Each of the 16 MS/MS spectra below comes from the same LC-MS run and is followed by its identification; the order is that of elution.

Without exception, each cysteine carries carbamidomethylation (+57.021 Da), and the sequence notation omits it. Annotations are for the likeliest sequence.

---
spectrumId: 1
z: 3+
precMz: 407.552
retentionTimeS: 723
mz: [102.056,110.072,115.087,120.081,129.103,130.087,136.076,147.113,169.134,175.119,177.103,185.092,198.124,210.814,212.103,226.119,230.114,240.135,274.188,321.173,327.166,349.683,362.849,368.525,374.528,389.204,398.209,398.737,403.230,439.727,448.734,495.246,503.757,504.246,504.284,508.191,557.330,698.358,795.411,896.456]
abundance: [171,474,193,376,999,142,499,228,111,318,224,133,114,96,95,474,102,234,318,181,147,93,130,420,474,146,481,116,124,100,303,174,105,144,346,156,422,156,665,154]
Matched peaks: 175.119 [y1 +R] | 274.188 [y2 +V] | 403.230 [y3 +E] | 321.173 [y5++ +HT] | 698.358 [y6 +G] | 349.683 [y6++] | 795.411 [y7 +P] | 398.209 [y7++] | 896.456 [y8 +T] | 448.734 [y8++] | 374.528 [y10+++ +PQ] | 389.204 [y7-H2O++] | 439.727 [y8-H2O++] | 503.757 [y9-H2O++] | 504.246 [y9-NH3++] | 169.134 [a2] | 198.124 [int. PQ-CO] | 212.103 [int. QT-H2O] | 226.119 [int. PQ] | 230.114 [int. QT] | 327.166 [int. PQT] | 102.056 [imm E] | 110.072 [imm H]
Peptide candidates:
1) VPQTPGHTEVR [confident]

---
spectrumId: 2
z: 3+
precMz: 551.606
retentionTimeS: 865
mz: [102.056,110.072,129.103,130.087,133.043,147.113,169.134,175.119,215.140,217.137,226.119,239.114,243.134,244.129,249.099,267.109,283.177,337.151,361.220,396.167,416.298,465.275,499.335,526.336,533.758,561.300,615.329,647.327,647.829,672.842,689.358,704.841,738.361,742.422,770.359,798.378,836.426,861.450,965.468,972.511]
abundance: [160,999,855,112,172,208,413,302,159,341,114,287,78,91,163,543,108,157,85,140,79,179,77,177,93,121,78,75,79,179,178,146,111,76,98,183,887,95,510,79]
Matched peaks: 175.119 [y1 +R] | 416.298 [y3 +LK] | 647.327 [y10++] | 704.841 [y11++ +D] | 770.359 [y12++ +M] | 499.335 [y4-CH4SO] | 742.422 [y6-CH4SO] | 972.511 [y8-CH4SO] | 615.329 [y10-CH4SO++] | 672.842 [y11-CH4SO++] | 738.361 [y12-CH4SO++] | 217.137 [a2] | 102.056 [imm E] | 647.829 [y10++ isotope]
Peptide candidates:
1) LMDKETENEM(+15.99)LKR [probable]
Probably co-isolated: HEFQAEVSR/2 at m/z 551.77, with 267.109 [b2] | 361.220 [y3] | 561.300 [y5] | 689.358 [y6] | 836.426 [y7] | 965.468 [y8]

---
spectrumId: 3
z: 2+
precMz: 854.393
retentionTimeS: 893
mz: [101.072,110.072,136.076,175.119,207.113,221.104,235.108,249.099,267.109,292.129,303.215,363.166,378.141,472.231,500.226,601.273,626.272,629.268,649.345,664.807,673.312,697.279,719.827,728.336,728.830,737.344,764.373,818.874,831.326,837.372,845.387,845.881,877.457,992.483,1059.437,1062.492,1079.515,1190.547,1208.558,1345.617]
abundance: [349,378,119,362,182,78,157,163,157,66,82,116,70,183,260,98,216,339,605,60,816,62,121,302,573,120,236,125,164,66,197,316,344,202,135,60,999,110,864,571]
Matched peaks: 175.119 [y1 +R] | 303.215 [y2 +K] | 649.345 [y5 +SMQ] | 764.373 [y6 +D] | 877.457 [y7 +L] | 992.483 [y8 +D] | 1079.515 [y9 +S] | 1208.558 [y10 +E] | 1345.617 [y11 +H] | 673.312 [y11++] | 737.344 [y12++ +Q] | 818.874 [y13++ +Y] | 235.108 [b2 +AY] | 363.166 [b3 +Q] | 500.226 [b4 +H] | 629.268 [b5 +E] | 831.326 [b7 +SD] | 1059.437 [b9 +LD] | 1062.492 [y9-NH3] | 1190.547 [y10-H2O] | 728.336 [y12-H2O++] | 728.830 [y12-NH3++] | 207.113 [a2] | 472.231 [a4] | 601.273 [a5] | 845.387 [precursor-H2O++] | 845.881 [precursor-NH3++] | 249.099 [int. HE-H2O] | 267.109 [int. HE] | 292.129 [int. YQ] | 101.072 [imm Q] | 110.072 [imm H] | 136.076 [imm Y]
Peptide candidates:
1) AYQHESDLDSMQKR [confident]

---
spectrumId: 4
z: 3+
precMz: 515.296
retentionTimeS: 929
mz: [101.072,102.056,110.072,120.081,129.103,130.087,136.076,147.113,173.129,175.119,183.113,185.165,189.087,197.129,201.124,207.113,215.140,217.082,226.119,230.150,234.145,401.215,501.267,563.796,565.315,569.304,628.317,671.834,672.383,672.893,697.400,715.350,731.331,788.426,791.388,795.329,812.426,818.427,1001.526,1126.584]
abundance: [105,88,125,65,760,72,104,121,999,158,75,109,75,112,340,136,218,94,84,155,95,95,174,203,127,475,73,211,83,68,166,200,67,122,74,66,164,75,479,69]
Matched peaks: 147.113 [y1 +K] | 791.388 [y6] | 1001.526 [y8 +PL] | 501.267 [y8++] | 565.315 [y9++ +K] | 672.383 [y11++ +IT] | 201.124 [b2 +TV] | 129.103 [y1-H2O] | 130.087 [y1-NH3] | 183.113 [b2-H2O] | 173.129 [a2] | 102.056 [imm E]
Peptide candidates:
1) TVITKPLTEEERK [probable]

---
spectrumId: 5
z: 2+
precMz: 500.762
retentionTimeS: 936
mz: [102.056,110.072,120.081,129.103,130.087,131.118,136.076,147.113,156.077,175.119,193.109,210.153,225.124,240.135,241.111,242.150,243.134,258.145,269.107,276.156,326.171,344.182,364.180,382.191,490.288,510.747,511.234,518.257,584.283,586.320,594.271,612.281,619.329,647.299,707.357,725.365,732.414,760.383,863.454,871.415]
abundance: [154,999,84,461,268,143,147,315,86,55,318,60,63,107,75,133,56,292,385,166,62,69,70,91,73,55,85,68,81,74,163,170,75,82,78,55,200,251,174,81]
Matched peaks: 147.113 [y1 +K] | 276.156 [y2 +E] | 490.288 [y4 +TI] | 619.329 [y5 +E] | 732.414 [y6 +I] | 863.454 [y7 +M] | 269.107 [b2 +HM] | 382.191 [b3 +I] | 511.234 [b4 +E] | 612.281 [b5 +T] | 725.365 [b6 +I] | 129.103 [y1-H2O] | 130.087 [y1-NH3] | 258.145 [y2-H2O] | 364.180 [b3-H2O] | 594.271 [b5-H2O] | 707.357 [b6-H2O] | 241.111 [a2] | 584.283 [a5] | 225.124 [int. IE-H2O] | 243.134 [int. IE] | 326.171 [int. IET-H2O] | 344.182 [int. IET] | 102.056 [imm E] | 110.072 [imm H]
Peptide candidates:
1) HMIETIEK [confident]

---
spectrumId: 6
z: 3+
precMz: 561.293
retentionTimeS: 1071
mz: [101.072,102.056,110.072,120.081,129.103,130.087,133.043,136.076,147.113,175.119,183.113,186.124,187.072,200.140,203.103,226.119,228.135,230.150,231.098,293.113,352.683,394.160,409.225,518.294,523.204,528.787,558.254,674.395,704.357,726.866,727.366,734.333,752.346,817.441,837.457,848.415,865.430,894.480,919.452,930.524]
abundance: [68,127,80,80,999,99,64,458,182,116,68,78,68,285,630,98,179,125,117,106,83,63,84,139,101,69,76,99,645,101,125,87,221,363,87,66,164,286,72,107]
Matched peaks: 147.113 [y1 +K] | 518.294 [y4 +NKE] | 704.357 [y6 +GE] | 352.683 [y6++] | 817.441 [y7 +L] | 409.225 [y7++] | 930.524 [y8 +I] | 726.866 [y12++] | 230.150 [b2 +TK] | 752.346 [b6] | 865.430 [b7 +I] | 129.103 [y1-H2O] | 130.087 [y1-NH3] | 734.333 [b6-H2O] | 187.072 [int. GE] | 203.103 [int. TE-CO] | 231.098 [int. TE] | 293.113 [int. EY] | 394.160 [int. TEY] | 523.204 [int. TEYE] | 102.056 [imm E] | 136.076 [imm Y] | 727.366 [y12++ isotope]
Peptide candidates:
1) TKTEYEILGENKEK [probable]

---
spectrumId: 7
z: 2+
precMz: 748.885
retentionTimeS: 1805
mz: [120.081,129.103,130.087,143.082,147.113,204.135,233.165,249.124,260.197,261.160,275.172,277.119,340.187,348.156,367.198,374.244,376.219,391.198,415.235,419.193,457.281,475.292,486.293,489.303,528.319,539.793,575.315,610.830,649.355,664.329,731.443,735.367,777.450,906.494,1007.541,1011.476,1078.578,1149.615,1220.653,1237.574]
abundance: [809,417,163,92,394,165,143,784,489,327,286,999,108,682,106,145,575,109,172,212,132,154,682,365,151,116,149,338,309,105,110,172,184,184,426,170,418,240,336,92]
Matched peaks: 147.113 [y1 +K] | 260.197 [y2 +L] | 486.293 [y4 +PE] | 649.355 [y5 +Y] | 777.450 [y6 +K] | 906.494 [y7 +E] | 1007.541 [y8 +T] | 1078.578 [y9 +A] | 539.793 [y9++] | 1149.615 [y10 +A] | 575.315 [y10++] | 1220.653 [y11 +A] | 610.830 [y11++] | 277.119 [b2 +FE] | 348.156 [b3 +A] | 419.193 [b4 +A] | 1011.476 [b9] | 1237.574 [b11 +PE] | 129.103 [y1-H2O] | 130.087 [y1-NH3] | 249.124 [a2] | 391.198 [a4] | 143.082 [int. AA] | 340.187 [int. PEL] | 120.081 [imm F]
Peptide candidates:
1) FEAAATEKYPELK [confident]

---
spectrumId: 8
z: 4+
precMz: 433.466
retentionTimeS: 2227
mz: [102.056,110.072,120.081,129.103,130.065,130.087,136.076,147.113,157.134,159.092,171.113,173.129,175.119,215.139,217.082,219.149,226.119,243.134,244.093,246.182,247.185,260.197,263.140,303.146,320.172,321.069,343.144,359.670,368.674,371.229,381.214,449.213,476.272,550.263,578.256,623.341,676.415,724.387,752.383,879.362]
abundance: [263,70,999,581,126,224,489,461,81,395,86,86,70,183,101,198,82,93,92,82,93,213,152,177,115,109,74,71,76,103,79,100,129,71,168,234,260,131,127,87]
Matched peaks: 147.113 [y1 +K] | 260.197 [y2 +I] | 476.272 [y4 +SE] | 623.341 [y5 +F] | 724.387 [y6 +T] | 320.172 [b2 +YR] | 449.213 [b3 +E] | 578.256 [b4 +E] | 879.362 [b6 +WD] | 129.103 [y1-H2O] | 130.087 [y1-NH3] | 371.229 [y3-H2O] | 303.146 [b2-NH3] | 550.263 [a4] | 215.139 [int. EI-CO] | 217.082 [int. SE] | 243.134 [int. EI] | 102.056 [imm E] | 120.081 [imm F] | 136.076 [imm Y] | 159.092 [imm W]
Peptide candidates:
1) YREEWDKTFSEIK [confident]

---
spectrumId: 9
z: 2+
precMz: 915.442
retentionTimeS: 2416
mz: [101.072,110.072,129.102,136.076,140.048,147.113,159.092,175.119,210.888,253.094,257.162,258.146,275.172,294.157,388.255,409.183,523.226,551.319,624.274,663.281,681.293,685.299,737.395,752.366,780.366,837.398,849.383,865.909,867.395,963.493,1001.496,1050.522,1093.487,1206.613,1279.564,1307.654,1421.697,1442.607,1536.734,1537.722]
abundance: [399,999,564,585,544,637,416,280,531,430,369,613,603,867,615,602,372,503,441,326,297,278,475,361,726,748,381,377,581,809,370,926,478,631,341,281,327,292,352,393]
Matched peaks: 147.113 [y1 +K] | 275.172 [y2 +Q] | 388.255 [y3 +L] | 551.319 [y4 +Y] | 737.395 [y5 +W] | 963.493 [y7 +PE] | 1050.522 [y8 +S] | 1206.613 [y10 +GV] | 1307.654 [y11 +T] | 1421.697 [y12 +N] | 1536.734 [y13 +D] | 837.398 [y14++ +H] | 865.909 [y15++ +G] | 294.157 [b3 +VGH] | 409.183 [b4 +D] | 523.226 [b5 +N] | 624.274 [b6 +T] | 681.293 [b7 +G] | 780.366 [b8 +V] | 867.395 [b9 +S] | 1093.487 [b11 +PE] | 1279.564 [b12 +W] | 257.162 [y2-H2O] | 258.146 [y2-NH3] | 663.281 [b7-H2O] | 849.383 [b9-H2O] | 1537.722 [b14-H2O] | 129.102 [a2] | 752.366 [a8] | 253.094 [int. HD] | 101.072 [imm Q] | 110.072 [imm H] | 136.076 [imm Y] | 159.092 [imm W]
Peptide candidates:
1) VGHDNTGVSPEWYLQK [probable]

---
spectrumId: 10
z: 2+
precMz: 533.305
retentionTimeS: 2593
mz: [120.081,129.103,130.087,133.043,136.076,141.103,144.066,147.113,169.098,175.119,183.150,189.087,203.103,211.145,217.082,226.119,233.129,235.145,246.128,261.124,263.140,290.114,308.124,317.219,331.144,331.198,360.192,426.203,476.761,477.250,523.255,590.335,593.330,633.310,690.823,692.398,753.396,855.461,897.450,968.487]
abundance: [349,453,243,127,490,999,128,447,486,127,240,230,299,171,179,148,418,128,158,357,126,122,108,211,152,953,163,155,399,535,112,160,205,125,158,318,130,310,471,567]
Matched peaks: 147.113 [y1 +K] | 331.198 [y3 +PS] | 593.330 [y5 +YV] | 692.398 [y6 +V] | 855.461 [y7 +Y] | 476.761 [y8++ +P] | 211.145 [b2 +LP] | 129.103 [y1-H2O] | 130.087 [y1-NH3] | 183.150 [a2] | 360.192 [int. PYV] | 426.203 [int. YVY] | 523.255 [int. PYVY] | 136.076 [imm Y]
Peptide candidates:
1) LPYVYVPSK [confident]

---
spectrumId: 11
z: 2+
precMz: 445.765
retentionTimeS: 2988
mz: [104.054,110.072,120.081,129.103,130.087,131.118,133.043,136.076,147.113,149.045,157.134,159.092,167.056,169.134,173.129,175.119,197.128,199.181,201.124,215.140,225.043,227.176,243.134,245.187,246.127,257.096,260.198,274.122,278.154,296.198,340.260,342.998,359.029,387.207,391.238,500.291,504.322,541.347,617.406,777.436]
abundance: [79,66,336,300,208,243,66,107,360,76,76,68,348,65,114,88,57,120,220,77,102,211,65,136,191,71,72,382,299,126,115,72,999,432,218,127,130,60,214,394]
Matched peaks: 147.113 [y1 +K] | 278.154 [y2 +M] | 391.238 [y3 +I] | 504.322 [y4 +I] | 617.406 [y5 +L] | 777.436 [y6 +C] | 274.122 [b2 +IC] | 387.207 [b3 +L] | 500.291 [b4 +I] | 129.103 [y1-H2O] | 130.087 [y1-NH3] | 246.127 [a2] | 199.181 [int. LI-CO] | 227.176 [int. LI] | 340.260 [int. LII] | 104.054 [imm M] | 133.043 [imm C(cam)]
Peptide candidates:
1) ICLIIMK [confident]

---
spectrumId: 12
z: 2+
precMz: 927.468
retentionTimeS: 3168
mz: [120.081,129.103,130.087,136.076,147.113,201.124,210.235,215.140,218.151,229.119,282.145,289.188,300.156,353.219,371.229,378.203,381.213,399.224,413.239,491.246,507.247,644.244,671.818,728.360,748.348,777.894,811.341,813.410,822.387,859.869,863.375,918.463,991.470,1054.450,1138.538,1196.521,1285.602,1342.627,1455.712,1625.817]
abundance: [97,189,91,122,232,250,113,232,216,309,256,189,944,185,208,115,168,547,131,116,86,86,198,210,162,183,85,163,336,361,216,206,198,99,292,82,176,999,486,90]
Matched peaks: 147.113 [y1 +K] | 218.151 [y2 +A] | 289.188 [y3 +A] | 491.246 [y5 +SD] | 748.348 [y7 +QE] | 863.375 [y8 +D] | 991.470 [y9 +K] | 1138.538 [y10 +F] | 1285.602 [y11 +F] | 1342.627 [y12 +G] | 671.818 [y12++] | 1455.712 [y13 +I] | 728.360 [y13++] | 777.894 [y14++ +V] | 1625.817 [y15 +A] | 813.410 [y15++] | 229.119 [b2 +EV] | 300.156 [b3 +A] | 399.224 [b4 +V] | 129.103 [y1-H2O] | 130.087 [y1-NH3] | 282.145 [b3-H2O] | 381.213 [b4-H2O] | 201.124 [a2] | 371.229 [a4] | 918.463 [precursor-H2O++] | 120.081 [imm F]
Peptide candidates:
1) EVAVIGFFKDQESDAAK [confident]

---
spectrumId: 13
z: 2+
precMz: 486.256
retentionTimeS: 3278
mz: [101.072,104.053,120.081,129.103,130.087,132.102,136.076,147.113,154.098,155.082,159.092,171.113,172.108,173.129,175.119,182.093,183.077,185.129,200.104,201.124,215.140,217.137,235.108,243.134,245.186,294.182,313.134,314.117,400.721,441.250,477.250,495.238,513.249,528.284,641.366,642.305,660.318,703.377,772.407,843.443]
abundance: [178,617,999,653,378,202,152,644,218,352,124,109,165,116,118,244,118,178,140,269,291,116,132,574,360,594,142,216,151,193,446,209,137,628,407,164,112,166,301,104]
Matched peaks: 147.113 [y1 +K] | 294.182 [y2 +F] | 441.250 [y3 +F] | 528.284 [y4 +S] | 641.366 [y5 +L] | 772.407 [y6 +M] | 843.443 [y7 +A] | 200.104 [b2 +QA] | 129.103 [y1-H2O] | 130.087 [y1-NH3] | 182.093 [b2-H2O] | 183.077 [b2-NH3] | 313.134 [b3-H2O] | 314.117 [b3-NH3] | 513.249 [b5-H2O] | 660.318 [b6-H2O] | 101.072 [a1] | 172.108 [a2] | 477.250 [precursor-H2O++] | 173.129 [int. LS-CO] | 201.124 [int. LS] | 235.108 [int. SF] | 104.053 [imm M] | 120.081 [imm F]
Peptide candidates:
1) QAMLSFFK [confident]

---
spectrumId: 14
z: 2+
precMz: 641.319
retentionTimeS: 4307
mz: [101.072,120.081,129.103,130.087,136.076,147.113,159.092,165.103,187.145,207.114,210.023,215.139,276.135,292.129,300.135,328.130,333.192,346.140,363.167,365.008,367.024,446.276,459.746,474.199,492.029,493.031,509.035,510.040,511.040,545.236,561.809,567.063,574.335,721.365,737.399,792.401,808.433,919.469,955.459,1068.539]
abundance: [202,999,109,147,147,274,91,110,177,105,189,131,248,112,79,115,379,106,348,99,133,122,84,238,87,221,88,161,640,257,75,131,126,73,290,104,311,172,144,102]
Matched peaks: 147.113 [y1 +K] | 333.192 [y2 +W] | 446.276 [y3 +I] | 574.335 [y4 +Q] | 737.399 [y5 +Y] | 808.433 [y6 +A] | 346.140 [b3 +(-17.03)-QSF] | 474.199 [b4 +Q] | 545.236 [b5 +A] | 129.103 [y1-H2O] | 130.087 [y1-NH3] | 919.469 [y7-NH3] | 328.130 [b3-H2O] | 276.135 [int. FQ] | 292.129 [int. YQ] | 363.167 [int. SFQ] | 101.072 [imm Q] | 120.081 [imm F] | 136.076 [imm Y] | 159.092 [imm W]
Peptide candidates:
1) (-17.03)-QSFQAYQIWK [confident]

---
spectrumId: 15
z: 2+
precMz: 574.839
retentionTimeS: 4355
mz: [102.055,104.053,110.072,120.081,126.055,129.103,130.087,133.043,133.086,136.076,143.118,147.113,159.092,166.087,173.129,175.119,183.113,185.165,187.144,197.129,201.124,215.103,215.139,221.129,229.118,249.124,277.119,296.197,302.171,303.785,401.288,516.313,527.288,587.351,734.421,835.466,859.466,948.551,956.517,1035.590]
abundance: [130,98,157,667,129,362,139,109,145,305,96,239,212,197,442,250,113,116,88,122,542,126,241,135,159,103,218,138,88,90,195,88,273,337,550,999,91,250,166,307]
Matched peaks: 175.119 [y1 +R] | 401.288 [y3 +LI] | 516.313 [y4 +D] | 587.351 [y5 +A] | 734.421 [y6 +F] | 835.466 [y7 +T] | 948.551 [y8 +I] | 1035.590 [y9 +S] | 201.124 [b2 +LS] | 183.113 [b2-H2O] | 296.197 [b3-H2O] | 173.129 [a2] | 187.144 [int. IT-CO] | 197.129 [int. IT-H2O] | 215.139 [int. IT] | 221.129 [int. TF-CO] | 229.118 [int. DL] | 249.124 [int. TF] | 302.171 [int. SIT] | 120.081 [imm F]
Peptide candidates:
1) LSITFADLIR [confident]

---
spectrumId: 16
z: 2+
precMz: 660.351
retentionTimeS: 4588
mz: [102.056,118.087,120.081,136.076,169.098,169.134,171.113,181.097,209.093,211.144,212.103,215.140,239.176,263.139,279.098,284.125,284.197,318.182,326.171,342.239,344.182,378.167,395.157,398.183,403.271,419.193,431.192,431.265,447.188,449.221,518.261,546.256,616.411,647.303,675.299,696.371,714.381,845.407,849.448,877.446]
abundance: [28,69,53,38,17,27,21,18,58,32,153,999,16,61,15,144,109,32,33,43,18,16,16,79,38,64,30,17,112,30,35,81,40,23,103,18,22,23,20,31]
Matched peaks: 118.087 [y1 +V] | 215.140 [y2 +P] | 344.182 [y3 +E] | 171.113 [b2 +LG] | 284.197 [b3 +L] | 431.265 [b4 +F] | 714.381 [b7 +PAD] | 877.446 [b8 +Y] | 326.171 [y3-H2O] | 696.371 [b7-H2O] | 403.271 [a4] | 849.448 [a8] | 169.098 [int. PA] | 263.139 [int. YV] | 279.098 [int. DY] | 284.125 [int. PAD] | 318.182 [int. GLF] | 378.167 [int. DYV] | 431.192 [int. FPAD] | 447.188 [int. PADY] | 546.256 [int. PADYV] | 675.299 [int. PADYVE] | 102.056 [imm E] | 120.081 [imm F] | 136.076 [imm Y]
Peptide candidates:
1) LGLFPADYVEPV [confident]

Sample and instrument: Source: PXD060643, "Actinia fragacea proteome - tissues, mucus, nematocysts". The sample was sourced from Actinia fragacea. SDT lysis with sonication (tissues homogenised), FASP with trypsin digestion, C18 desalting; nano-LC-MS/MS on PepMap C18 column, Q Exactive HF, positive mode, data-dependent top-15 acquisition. Enzymatic digestion was performed using trypsin. Fragmentation by HCD; spectra measured on Q Exactive HF.